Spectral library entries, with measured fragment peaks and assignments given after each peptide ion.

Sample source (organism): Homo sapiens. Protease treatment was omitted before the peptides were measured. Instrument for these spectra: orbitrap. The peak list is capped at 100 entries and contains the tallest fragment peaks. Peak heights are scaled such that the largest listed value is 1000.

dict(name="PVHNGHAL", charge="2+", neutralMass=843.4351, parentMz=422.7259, MZ=[762.723, 757.371, 747.388, 713.348, 685.355, 648.323, 642.312, 631.297, 630.309, 625.284, 616.297, 614.312, 613.279, 545.265, 544.284, 535.237, 517.227, 511.265, 505.251, 494.236, 493.757, 489.231, 446.190, 418.193, 416.894, 413.720, 397.220, 387.212, 385.211, 384.874, 380.166, 374.200, 368.198, 366.183, 365.744, 363.205, 362.184, 348.171, 340.199, 337.124, 334.187, 312.655, 309.132, 299.151, 298.657, 291.120, 278.125, 273.131, 270.639, 268.122, 266.123, 265.130, 259.202, 259.118, 252.109, 249.160, 245.119, 237.135, 223.599, 218.028, 209.602, 209.104, 207.030, 203.140, 197.129, 195.088, 187.109, 187.072, 175.088, 173.094, 169.134, 159.113, 157.134, 147.078, 146.061, 144.066, 138.055, 136.076, 132.102, 130.050, 129.103, 126.056, 122.082, 120.081, 116.017, 112.088, 110.072, 105.422, 105.413, 104.071, 102.056, 101.072, 86.097, 84.082, 84.046, 74.061, 72.082, 70.066, 60.057, 60.045], int=[18, 128, 81, 195, 148, 1000, 744, 23, 63, 27, 17, 586, 29, 29, 23, 56, 99, 154, 28, 30, 33, 25, 158, 72, 16, 24, 55, 15, 50, 63, 64, 227, 28, 85, 23, 16, 21, 16, 64, 22, 51, 16, 125, 101, 15, 41, 25, 15, 14, 64, 26, 22, 31, 71, 65, 14, 14, 32, 100, 40, 48, 22, 12, 156, 166, 33, 24, 19, 23, 22, 741, 22, 15, 15, 14, 11, 50, 101, 121, 15, 178, 49, 51, 58, 15, 17, 385, 21, 23, 73, 63, 19, 275, 240, 17, 43, 132, 802, 39, 23], ion=["", "", "y7", "b7", "a7", "y6", "b6", "y6-NH3", "", "b6-NH3", "", "", "", "", "", "", "", "y5", "b5", "y5-NH3", "", "", "HNGH internal", "", "", "parent-H2O^2", "y4", "", "", "", "NGHA internal", "y7^2", "", "", "", "", "", "b7-H2O^2", "y3", "", "b3", "b6-H2O^2", "HNG internal", "", "", "", "", "", "", "", "GHA internal", "", "", "", "HN internal", "", "", "VH internal", "", "", "", "HA internal", "", "y2", "b2", "GH internal", "", "", "", "", "a2", "", "", "", "", "", "", "", "y1", "", "", "", "", "", "", "", "immonium H", "", "", "", "", "", "immonium L/I", "", "", "", "immonium V", "immonium P", "", ""])
Match probability: 99%

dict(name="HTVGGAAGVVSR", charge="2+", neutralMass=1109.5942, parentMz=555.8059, MZ=[1111.631, 1092.591, 1048.565, 983.526, 973.542, 955.528, 934.400, 923.495, 872.499, 810.424, 773.427, 753.395, 733.343, 716.406, 696.375, 659.385, 604.306, 588.347, 547.298, 538.289, 537.797, 536.261, 517.306, 469.252, 389.168, 377.198, 373.135, 338.184, 320.174, 317.145, 302.161, 294.157, 276.146, 262.151, 245.124, 239.114, 221.103, 217.057, 211.120, 201.124, 201.066, 194.093, 193.108, 186.064, 175.119, 173.129, 166.098, 156.077, 138.066, 131.082, 129.103, 110.072, 86.097], int=[375, 1000, 49, 193, 338, 32, 10, 57, 677, 227, 398, 40, 44, 59, 13, 12, 149, 36, 22, 22, 15, 14, 29, 17, 89, 11, 47, 21, 20, 45, 32, 26, 48, 18, 10, 340, 27, 15, 54, 12, 20, 23, 15, 24, 53, 29, 39, 16, 27, 56, 25, 557, 176], ion=["", "", "", "", "y11", "y11-H2O", "", "", "y10", "", "y9", "", "", "y8", "", "y7", "", "y6", "", "", "", "", "y5", "", "", "b4-H2O", "", "b3", "b3-H2O", "", "", "", "", "y2", "y2-NH3", "b2", "b2-H2O", "", "a2", "TV internal", "", "", "", "", "y1", "TV-CO internal", "", "", "", "", "", "immonium H", ""])
Match probability: 99%

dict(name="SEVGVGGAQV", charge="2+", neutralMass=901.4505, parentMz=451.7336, MZ=[885.506, 874.543, 715.410, 702.421, 701.435, 683.348, 682.388, 657.323, 655.372, 639.308, 614.278, 611.319, 603.348, 586.283, 569.257, 568.273, 534.791, 513.315, 507.318, 474.306, 472.242, 470.234, 458.275, 454.228, 444.247, 442.763, 434.259, 431.227, 429.705, 429.159, 428.661, 399.200, 382.171, 377.744, 373.174, 364.238, 361.218, 355.162, 343.234, 341.183, 332.207, 321.694, 316.188, 316.151, 314.185, 314.145, 300.156, 298.176, 271.131, 265.106, 263.105, 257.162, 255.165, 246.145, 229.119, 228.135, 221.093, 218.882, 217.083, 215.141, 203.117, 201.124, 201.088, 199.108, 189.088, 187.109, 187.072, 186.088, 183.114, 175.087, 173.129, 173.093, 171.113, 159.113, 159.077, 157.135, 155.083, 145.098, 143.118, 141.066, 136.076, 132.102, 129.103, 129.066, 126.056, 122.082, 120.081, 118.087, 115.087, 112.088, 110.072, 104.071, 102.056, 89.072, 86.097, 84.082, 84.046, 74.061, 72.082, 70.066], int=[51, 356, 95, 210, 38, 87, 39, 29, 26, 45, 24, 37, 212, 73, 40, 41, 22, 27, 31, 121, 69, 32, 29, 39, 71, 31, 24, 25, 25, 40, 27, 117, 27, 70, 146, 145, 29, 93, 32, 23, 50, 41, 30, 54, 58, 127, 68, 38, 39, 27, 23, 26, 24, 72, 271, 146, 37, 62, 513, 27, 37, 312, 255, 73, 218, 75, 28, 101, 121, 62, 66, 291, 58, 165, 120, 52, 101, 27, 30, 38, 97, 157, 392, 83, 32, 28, 233, 431, 27, 35, 226, 88, 140, 35, 894, 530, 299, 119, 1000, 395], ion=["", "", "", "", "", "", "", "b8", "", "b8-H2O", "", "", "", "b7", "", "b7-H2O", "", "", "", "", "b5", "", "", "b5-H2O", "a5", "", "", "y5", "", "", "", "", "", "", "b4", "", "", "b4-H2O", "", "", "", "", "", "b3", "", "GGAQ internal", "y3-NH3", "", "", "", "", "", "", "y2", "y2-NH3", "y2-H2O", "", "", "b2", "", "", "", "", "", "a2", "", "", "GGA internal", "", "", "", "", "", "", "", "", "", "", "", "", "", "", "", "", "", "", "", "y1", "", "", "", "", "immonium E", "", "", "", "immonium E-H2O", "", "immonium V", ""])
Match probability: 99%

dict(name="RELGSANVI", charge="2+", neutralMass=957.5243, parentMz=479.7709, MZ=[827.441, 799.447, 742.404, 731.434, 728.372, 711.338, 700.376, 632.371, 614.327, 596.317, 586.330, 556.322, 543.289, 531.325, 525.278, 511.205, 485.283, 456.259, 428.266, 399.234, 391.714, 382.705, 374.145, 363.192, 355.683, 277.118, 249.123, 240.135, 231.170, 229.119, 219.149, 217.082, 216.724, 201.124, 189.087, 186.124, 186.088, 183.149, 159.092, 159.078, 132.102, 130.066, 129.103, 120.081, 110.072, 101.882, 101.873, 87.056, 86.097, 84.082, 72.082], int=[219, 220, 59, 22, 1000, 27, 76, 32, 197, 65, 35, 68, 130, 10, 68, 18, 58, 26, 10, 17, 11, 10, 36, 13, 14, 15, 17, 11, 42, 29, 33, 20, 33, 23, 26, 23, 44, 13, 105, 14, 173, 30, 102, 78, 34, 13, 11, 110, 232, 212, 690], ion=["b8", "a8", "", "", "b7", "b7-NH3", "a7", "", "b6", "b6-H2O", "a6", "", "b5", "", "b5-H2O", "", "", "b4", "a4", "b3", "", "", "", "", "b7-H2O^2", "", "", "", "y2", "", "", "", "", "", "", "", "AN internal", "", "", "SA internal", "y1", "", "", "", "", "", "", "immonium N", "immonium L/I", "", "immonium V"])
Match probability: 99%